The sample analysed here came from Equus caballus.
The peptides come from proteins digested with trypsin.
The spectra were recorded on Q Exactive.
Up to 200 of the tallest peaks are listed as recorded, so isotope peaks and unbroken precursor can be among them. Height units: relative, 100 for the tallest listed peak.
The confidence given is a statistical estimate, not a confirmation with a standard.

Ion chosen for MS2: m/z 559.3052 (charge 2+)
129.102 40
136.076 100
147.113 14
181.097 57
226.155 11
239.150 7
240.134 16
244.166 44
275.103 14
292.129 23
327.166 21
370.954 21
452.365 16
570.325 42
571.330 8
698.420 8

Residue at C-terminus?
Lysine, symbol K.

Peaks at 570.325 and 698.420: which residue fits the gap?
The gap comes to 128.095. The residue that fits is lysine (K), residue mass 128.095.

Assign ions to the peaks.
y1 +K = 147.113, y2 +P = 244.166, y6 = 570.325, y7 +K = 698.420, b2 +YQ = 292.129, y1-H2O = 129.102, y2-H2O = 226.155, b2-NH3 = 275.103, int(PGTA) = 327.166, immonium Y = 136.076, y6 13C = 571.330

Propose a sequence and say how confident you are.
YQQKPGTAPK
Probability: 99%

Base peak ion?
At m/z 136.076 the ion is immonium Y, which denotes the immonium ion of tyrosine.

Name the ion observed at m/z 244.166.
Peak at m/z 244.166, assigned y2: the last 2 residues (PK), charge 1+.

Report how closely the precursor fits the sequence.
The calculated m/z equals 559.3037; accordingly, the error equals +2.8 ppm.

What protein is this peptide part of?
Immmunoglobulin lambda light chain variable region (IGL, A0A0A1E9D0), residues 54 to 63.